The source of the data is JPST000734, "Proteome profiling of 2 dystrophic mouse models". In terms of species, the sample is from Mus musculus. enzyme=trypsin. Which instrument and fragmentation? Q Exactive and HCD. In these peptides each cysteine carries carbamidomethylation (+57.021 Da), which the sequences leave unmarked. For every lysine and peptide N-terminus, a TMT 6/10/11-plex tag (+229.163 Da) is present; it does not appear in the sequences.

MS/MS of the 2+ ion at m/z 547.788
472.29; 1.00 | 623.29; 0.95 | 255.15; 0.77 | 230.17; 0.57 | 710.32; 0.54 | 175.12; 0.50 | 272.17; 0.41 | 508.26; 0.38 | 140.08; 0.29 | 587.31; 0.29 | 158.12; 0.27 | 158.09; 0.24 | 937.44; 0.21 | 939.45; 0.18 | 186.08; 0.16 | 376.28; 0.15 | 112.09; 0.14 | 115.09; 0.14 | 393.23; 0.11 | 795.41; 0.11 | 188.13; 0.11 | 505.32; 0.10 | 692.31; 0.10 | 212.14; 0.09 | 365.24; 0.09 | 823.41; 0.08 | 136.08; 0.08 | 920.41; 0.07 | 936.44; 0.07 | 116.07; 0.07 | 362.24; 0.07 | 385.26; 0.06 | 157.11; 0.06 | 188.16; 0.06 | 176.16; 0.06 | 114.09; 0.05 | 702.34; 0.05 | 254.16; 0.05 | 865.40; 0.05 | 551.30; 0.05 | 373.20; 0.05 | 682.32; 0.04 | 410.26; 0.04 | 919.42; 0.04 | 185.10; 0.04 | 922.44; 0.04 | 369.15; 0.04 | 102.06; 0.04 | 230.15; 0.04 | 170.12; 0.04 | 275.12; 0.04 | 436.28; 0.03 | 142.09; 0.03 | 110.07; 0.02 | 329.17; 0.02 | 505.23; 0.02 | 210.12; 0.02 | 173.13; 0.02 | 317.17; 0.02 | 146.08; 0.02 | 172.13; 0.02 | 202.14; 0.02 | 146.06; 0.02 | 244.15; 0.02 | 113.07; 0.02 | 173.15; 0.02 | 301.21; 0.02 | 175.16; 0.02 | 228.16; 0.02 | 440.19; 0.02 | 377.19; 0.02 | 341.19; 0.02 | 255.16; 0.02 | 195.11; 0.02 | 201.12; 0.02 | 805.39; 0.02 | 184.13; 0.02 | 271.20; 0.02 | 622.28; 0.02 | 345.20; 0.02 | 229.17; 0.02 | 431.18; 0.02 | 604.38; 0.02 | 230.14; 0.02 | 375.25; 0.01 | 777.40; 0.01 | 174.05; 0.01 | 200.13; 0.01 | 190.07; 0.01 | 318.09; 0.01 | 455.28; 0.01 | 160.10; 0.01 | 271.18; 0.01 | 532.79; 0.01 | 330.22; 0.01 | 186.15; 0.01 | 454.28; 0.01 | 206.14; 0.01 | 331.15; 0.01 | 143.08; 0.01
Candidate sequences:
1. YDDSIPR: 0.99
Formula: C45[13C]4H76N11[15N]O16
Calculated monoisotopic mass: 1093.5607 Da
Matched intensity: 66%
Protein: Integrin alpha-6 (Itga6, Q61739)
Protein positions: 1047-1053
Order not fixed by the main ion series: none
Labelled peaks: imm(R-NH3) at 112.09 | imm(Y) at 136.08 | y1-H2O at 157.11 | y1-NH3 at 158.09 | SI-CO internal at 173.13 | y1 at 175.12 | SI internal at 201.12 | intact tag at 230.17 | y2-H2O at 254.16 | y2-NH3 at 255.15 | y2 at 272.17 | DDS internal at 318.09 | a1 at 365.24 | y3 at 385.26 | b1 at 393.23 | y4-H2O at 454.28 | y4 at 472.29 | b2 at 508.26 | y5 at 587.31 | b3 at 623.29 | a4 at 682.32 | b4-H2O at 692.31 | y6 at 702.34 | b4 at 710.32 | a5 at 795.41 | b5-H2O at 805.39 | b5 at 823.41